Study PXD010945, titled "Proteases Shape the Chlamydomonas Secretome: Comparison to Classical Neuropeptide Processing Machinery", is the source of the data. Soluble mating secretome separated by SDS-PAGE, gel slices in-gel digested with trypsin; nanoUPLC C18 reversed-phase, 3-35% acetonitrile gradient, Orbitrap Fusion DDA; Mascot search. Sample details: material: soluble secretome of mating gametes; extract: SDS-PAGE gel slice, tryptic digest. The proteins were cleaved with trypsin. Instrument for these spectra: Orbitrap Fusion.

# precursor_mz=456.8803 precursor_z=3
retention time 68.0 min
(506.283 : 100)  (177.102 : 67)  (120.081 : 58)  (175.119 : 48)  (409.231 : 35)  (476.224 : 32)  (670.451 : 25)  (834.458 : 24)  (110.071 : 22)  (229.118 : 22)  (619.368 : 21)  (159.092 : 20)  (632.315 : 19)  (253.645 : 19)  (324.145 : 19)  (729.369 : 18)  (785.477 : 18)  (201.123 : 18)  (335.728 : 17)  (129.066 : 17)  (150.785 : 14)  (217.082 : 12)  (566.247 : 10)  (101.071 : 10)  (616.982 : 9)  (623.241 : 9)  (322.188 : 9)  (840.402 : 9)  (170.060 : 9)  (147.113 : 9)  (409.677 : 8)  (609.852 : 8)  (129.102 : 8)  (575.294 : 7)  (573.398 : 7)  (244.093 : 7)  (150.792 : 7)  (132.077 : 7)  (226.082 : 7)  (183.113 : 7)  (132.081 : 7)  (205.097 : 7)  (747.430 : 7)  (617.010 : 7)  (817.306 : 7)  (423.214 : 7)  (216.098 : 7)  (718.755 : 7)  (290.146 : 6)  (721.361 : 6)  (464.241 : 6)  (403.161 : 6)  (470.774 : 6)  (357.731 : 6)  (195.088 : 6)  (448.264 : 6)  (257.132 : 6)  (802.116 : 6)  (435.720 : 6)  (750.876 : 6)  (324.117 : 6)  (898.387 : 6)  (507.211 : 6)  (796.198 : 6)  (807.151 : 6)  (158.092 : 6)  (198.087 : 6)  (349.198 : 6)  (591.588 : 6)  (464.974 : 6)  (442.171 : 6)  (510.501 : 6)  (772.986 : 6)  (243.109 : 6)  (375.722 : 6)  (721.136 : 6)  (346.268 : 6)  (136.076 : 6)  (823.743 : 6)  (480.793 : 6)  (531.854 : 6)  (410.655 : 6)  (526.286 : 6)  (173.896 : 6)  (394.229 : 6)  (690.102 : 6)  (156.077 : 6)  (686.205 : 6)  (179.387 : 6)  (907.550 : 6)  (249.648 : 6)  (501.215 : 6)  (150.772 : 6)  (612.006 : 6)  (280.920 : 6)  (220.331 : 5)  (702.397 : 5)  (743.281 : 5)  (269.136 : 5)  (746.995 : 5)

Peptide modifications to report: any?
No.

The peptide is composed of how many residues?
11 residues in total.

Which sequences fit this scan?
WGHMQPGVWDR (confident)

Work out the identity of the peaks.
175.119 y1
476.224 y3
110.071 imm(H)
159.092 imm(W)
632.315 y5
729.369 y6
101.071 imm(Q)
623.241 b5-NH3
840.402 y7-NH3
575.294 y4
290.146 y2
158.092 y1-NH3

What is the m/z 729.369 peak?
That peak, m/z 729.369, is y6: the last 6 residues (PGVWDR), charge 1+.

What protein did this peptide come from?
Thiamine pyrimidine synthase (CHLRE_07g332450v5, A8IGU4), residues 283 to 293.

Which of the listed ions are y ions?
y1, y2, y3, y4, y5 and y6.